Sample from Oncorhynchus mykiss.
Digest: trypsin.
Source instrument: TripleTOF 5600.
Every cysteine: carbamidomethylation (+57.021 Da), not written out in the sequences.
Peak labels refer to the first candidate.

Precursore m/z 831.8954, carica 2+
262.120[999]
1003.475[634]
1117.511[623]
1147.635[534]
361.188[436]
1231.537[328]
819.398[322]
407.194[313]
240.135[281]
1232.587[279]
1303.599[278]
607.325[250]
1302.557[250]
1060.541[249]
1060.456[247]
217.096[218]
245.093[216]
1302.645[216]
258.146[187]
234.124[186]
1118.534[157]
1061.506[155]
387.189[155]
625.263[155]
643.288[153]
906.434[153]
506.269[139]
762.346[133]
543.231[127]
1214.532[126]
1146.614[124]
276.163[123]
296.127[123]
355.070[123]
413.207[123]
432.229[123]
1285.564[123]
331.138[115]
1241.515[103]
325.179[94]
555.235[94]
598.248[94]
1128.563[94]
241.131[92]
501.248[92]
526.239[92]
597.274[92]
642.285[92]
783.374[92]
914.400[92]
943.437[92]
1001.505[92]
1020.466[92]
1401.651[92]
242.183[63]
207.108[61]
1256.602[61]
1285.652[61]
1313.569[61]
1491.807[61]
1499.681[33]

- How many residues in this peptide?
  The peptide is 16 residues long.

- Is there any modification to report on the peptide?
  Nope.

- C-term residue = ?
  Lysine (K).

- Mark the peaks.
  407.194: y3+ +MEK, 506.269: y4+ +V, 607.325: y5+ +T, 819.398: y7+ +PD, 906.434: y8+ +S, 1003.475: y9+ +P, 1117.511: y11+ +GG, 1401.651: y14+ +VAN, 262.120: b2+ +FN, 361.188: b3+ +V, 432.229: b4+ +A, 1256.602: b13+, 258.146: y2-H2O+, 1214.532: y12-NH3+, 1285.564: y13-NH3+, 245.093: b2-NH3+, 643.288: b7-NH3+, 1499.681: b15-NH3+, 234.124: a2+, 413.207: internal PDTV

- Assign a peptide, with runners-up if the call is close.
  FNVANGGPSPDTVMEK, secure, 99%

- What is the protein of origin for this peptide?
  Phosphoglucomutase 5 (LOC110536297, A0A8K9Y6P7), residues 135 to 150; the same sequence is also encoded elsewhere (other genes: 3).